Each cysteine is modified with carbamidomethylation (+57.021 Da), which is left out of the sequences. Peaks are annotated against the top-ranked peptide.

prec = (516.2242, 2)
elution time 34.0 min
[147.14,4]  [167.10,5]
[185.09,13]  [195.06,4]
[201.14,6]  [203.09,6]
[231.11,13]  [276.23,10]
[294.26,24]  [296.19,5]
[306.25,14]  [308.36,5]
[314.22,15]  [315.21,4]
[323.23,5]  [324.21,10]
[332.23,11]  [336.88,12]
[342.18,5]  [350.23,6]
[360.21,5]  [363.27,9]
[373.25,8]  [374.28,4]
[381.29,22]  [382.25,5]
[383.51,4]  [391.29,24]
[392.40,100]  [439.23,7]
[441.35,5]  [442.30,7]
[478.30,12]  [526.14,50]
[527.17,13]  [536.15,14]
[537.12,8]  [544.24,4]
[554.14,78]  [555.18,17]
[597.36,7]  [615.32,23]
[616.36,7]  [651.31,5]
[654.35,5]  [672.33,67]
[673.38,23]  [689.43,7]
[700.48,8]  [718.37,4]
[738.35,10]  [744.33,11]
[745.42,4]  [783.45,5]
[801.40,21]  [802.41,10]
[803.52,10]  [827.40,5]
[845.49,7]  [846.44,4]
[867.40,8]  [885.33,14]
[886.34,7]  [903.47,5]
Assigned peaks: 392.40: y7-H2O++ | 554.14: b5+ | 672.33: y6+ | 294.26: y2+ | 673.38: y6+ M+1 | 615.32: y5+ | 381.29: y3+ | 801.40: y7+ | 555.18: b5+ M+1 | 536.15: b5-H2O+ | 885.33: b8+ | 231.11: b2+ | 478.30: y4+ | 336.88: y6++ | 332.23: a3+ | 738.35: b7+ | 276.23: y2-H2O+ | 802.41: y7+ M+1 | 363.27: y3-H2O+ | 867.40: b8-H2O+ | 886.34: b8+ M+1 | 597.36: y5-H2O+ | 616.36: y5+ M+1 | 203.09: a2+ | 308.36: y5++ | 342.18: b3-H2O+ | 783.45: y7-H2O+ | 382.25: y3+ M+1 | 654.35: y6-H2O+ | 651.31: b6+ | 360.21: b3+ | 147.14: y1+
Peptide candidates:
1. DDEGHPSFK (near certain, 99%)
Monoisotopic mass: 1030.4356 Da
Intensity explained: 66%
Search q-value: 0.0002
Neutral mass: 1030.434 Da
Residues whose order the peaks leave open: none

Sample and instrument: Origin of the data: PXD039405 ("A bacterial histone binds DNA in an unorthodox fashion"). Sample details: organism: Bdellovibrio bacteriovorus; material: cells; extract: sucrose gradient top fraction (soluble cytosolic proteins); method: LTQ Orbitrap Velos, CID, 120 min stepped gradient. Proteolytic enzyme: trypsin. The fragmentation method was CID. Fragment m/z values are accurate only to about 0.5.